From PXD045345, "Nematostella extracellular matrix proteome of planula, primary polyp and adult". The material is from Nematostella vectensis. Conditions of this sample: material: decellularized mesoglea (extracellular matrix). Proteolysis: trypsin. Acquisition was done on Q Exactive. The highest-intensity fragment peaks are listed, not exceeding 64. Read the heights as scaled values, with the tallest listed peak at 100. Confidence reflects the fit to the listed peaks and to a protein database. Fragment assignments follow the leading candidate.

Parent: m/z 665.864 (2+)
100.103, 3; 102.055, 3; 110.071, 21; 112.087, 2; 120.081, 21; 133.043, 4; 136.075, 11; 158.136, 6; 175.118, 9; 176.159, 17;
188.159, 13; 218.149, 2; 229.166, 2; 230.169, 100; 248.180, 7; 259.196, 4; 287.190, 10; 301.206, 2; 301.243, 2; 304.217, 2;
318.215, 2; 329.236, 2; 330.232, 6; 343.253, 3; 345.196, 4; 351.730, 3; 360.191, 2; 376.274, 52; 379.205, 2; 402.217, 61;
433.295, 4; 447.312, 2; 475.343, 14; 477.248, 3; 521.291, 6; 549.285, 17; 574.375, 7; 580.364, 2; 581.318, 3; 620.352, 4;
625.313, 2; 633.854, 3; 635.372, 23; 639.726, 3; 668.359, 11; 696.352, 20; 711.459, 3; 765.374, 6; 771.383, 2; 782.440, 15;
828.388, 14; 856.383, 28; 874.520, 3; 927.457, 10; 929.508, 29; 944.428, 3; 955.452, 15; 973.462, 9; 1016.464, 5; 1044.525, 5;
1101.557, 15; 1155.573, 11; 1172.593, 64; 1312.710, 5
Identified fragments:
* 120.081 = imm. F
* 133.043 = imm. C(cam)
* 230.169 = tag ion
* 259.196 = a1
* 287.190 = b1
* 376.274 = y1
* 402.217 = b2
* 475.343 = y2
* 521.291 = a3
* 549.285 = b3
* 635.372 = y3
* 668.359 = a4
* 696.352 = b4
* 782.440 = y4
* 828.388 = a5
* 856.383 = b5
* 927.457 = a6
* 929.508 = y5
* 955.452 = b6
* 1044.525 = y6
Top candidate: (tmt)-GDFFC(cam)VK(tmt) [very strong]
Formula: C56[13C]8H97N11[15N]2O15S; Explained intensity: 62%; Backbone bonds with an ion: 6 of 6; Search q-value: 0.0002; Protein match: RRM domain-containing protein (NEMVEDRAFT_v1g113484, A7SCN6); Protein's organism: Nematostella vectensis; Precursor neutral mass: 1329.713 Da